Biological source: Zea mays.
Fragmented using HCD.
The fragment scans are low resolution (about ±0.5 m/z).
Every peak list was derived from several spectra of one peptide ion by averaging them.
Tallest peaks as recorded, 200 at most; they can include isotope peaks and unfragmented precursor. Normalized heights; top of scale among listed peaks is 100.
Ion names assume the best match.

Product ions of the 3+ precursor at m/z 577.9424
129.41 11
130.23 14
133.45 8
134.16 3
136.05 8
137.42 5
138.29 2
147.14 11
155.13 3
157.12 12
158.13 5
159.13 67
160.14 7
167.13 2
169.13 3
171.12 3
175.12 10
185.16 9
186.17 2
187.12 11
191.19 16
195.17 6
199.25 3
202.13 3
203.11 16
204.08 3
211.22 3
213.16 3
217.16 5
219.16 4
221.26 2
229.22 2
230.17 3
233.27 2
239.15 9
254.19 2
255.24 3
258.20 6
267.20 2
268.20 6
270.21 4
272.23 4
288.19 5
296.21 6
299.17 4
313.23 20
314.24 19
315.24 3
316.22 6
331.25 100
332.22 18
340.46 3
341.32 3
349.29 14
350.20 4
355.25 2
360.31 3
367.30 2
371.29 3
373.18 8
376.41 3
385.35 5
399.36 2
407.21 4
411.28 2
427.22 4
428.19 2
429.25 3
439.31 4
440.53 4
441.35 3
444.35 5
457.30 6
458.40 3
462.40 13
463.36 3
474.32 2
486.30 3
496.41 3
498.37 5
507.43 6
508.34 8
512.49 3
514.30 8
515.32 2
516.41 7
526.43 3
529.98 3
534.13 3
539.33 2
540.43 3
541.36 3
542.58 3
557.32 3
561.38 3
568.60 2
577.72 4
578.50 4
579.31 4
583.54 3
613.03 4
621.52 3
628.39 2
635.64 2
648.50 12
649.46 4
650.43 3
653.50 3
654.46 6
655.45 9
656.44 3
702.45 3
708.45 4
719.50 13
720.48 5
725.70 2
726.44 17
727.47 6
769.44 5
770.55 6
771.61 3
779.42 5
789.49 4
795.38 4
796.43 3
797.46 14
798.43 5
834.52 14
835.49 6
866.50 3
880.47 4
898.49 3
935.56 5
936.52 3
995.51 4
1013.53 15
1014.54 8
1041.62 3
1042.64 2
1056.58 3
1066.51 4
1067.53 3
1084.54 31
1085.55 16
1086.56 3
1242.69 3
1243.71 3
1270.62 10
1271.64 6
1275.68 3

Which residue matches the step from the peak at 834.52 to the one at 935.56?
Measured gap 101.04 versus residue mass 101.05: a match to threonine (T).

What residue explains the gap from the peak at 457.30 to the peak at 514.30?
The interval measures 57.00 and matches glycine (G), residue mass 57.02.

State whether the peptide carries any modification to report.
Yes. To be listed: oxidation on W14.

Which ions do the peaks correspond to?
- 130.23: y1-NH3
- 147.14: y1
- 159.13: imm. W
- 175.12: y2^2
- 191.19: a2
- 219.16: b2
- 331.25: y2-H2O
- 349.29: y2
- 350.20: y2+i
- 439.31: b4-H2O
- 457.30: b4
- 462.40: y3
- 463.36: y3+i
- 514.30: b5
- 515.32: b5+i
- 648.50: y4
- 649.46: y4+i
- 719.50: y5
- 720.48: y5+i
- 726.44: b7
- 727.47: b7+i
- 797.46: b8
- 798.43: b8+i
- 834.52: y6
- 835.49: y6+i
- 898.49: b9
- 935.56: y7
- 936.52: y7+i
- 1013.53: b10
- 1014.54: b10+i
- 1084.54: b11
- 1085.55: b11+i
- 1270.62: b12
- 1271.64: b12+i
- 1275.68: y11

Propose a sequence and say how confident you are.
AFTHGPDATDAWLW(ox)K
Match probability: 99%

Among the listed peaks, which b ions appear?
b2, b4, b5, b7, b8, b9, b10, b11 and b12.